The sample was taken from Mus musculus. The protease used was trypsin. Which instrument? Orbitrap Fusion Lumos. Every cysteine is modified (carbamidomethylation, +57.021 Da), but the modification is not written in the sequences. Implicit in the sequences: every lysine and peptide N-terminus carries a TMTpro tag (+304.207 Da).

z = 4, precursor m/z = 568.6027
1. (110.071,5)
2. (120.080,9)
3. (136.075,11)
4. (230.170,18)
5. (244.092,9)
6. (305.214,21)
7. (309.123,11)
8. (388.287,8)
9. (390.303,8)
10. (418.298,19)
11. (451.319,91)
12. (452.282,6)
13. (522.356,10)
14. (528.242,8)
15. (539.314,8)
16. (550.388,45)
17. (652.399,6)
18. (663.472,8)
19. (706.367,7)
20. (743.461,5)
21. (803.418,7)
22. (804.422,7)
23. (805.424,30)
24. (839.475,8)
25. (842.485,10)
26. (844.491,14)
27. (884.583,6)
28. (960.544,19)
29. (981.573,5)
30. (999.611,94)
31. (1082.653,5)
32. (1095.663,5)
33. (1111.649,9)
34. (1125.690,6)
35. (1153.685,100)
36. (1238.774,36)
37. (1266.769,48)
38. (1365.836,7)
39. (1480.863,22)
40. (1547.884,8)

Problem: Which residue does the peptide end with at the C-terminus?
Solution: K, lysine.

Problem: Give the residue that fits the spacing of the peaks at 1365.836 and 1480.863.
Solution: gap=115.027; residue=aspartate (D); residue mass=115.027

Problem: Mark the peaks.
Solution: 120.080 is imm. F, 244.092 is int(DQ), 305.214 is intact tag, 451.319 is y1, 452.282 is b1, 550.388 is y2, 663.472 is y3, 884.583 is b2, 999.611 is b3, 1125.690 is a5, 1153.685 is b5, 1238.774 is a6, 1266.769 is b6, 1365.836 is b7, 1480.863 is b8

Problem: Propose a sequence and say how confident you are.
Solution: FKDPGLVDQLVK
P(correct): 99%

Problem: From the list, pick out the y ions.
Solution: y1, y2 and y3.

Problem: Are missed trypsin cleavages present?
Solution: It contains 1, located after K2.

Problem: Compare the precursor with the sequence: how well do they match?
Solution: Error -0.1 ppm vs. calculated m/z 568.6028.